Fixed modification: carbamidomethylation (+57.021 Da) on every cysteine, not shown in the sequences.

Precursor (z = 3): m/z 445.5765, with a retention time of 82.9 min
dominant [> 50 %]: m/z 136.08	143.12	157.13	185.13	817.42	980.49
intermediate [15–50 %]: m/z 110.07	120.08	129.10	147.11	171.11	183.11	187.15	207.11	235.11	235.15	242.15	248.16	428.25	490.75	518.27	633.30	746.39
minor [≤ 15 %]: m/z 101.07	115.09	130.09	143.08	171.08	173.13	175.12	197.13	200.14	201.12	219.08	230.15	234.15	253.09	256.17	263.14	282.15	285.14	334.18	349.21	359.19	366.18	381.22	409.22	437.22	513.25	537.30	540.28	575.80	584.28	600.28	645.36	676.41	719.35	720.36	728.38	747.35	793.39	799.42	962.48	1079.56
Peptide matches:
* LAAVYALDHFSK: 99%
Modified residues: none | Formula: C63H95N15O17 | Explained intensity: 79% | Bonds covered: 10 of 11 | Source protein: Peroxisomal acyl-coenzyme A oxidase 3 (ACOX3, O15254) | Organism: Homo sapiens | Precursor neutral mass: 1333.708 Da
Peak labels:
  136.08 Y immonium
  157.13 a2
  980.49 y8
  143.12 AV-CO internal
  817.42 y7
  185.13 b2
  746.39 y6
  120.08 F immonium
  633.30 y5
  490.75 y8^2
  129.10 y1-H2O
  518.27 y4
  171.11 AV internal
  207.11 YA-CO internal
  147.11 y1
  235.15 VY-CO internal
  235.11 YA internal
  242.15 AAV internal
  110.07 H immonium
  334.18 AVY internal
  130.09 y1-NH3
  115.09 AA-CO internal
  143.08 AA internal
  381.22 y3
  256.17 b3
  409.22 y7^2
  234.15 y2
  263.14 VY internal
  253.09 DH internal
  1079.56 y9
  799.42 y7-H2O
  285.14 HF internal
  540.28 y9^2
  437.22 ALDH internal
  962.48 y8-H2O
  575.80 y10^2
  513.25 LDHF internal
  728.38 y6-H2O
  366.18 LDH internal

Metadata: organism=Homo sapiens. For these spectra the fragmentation method was HCD.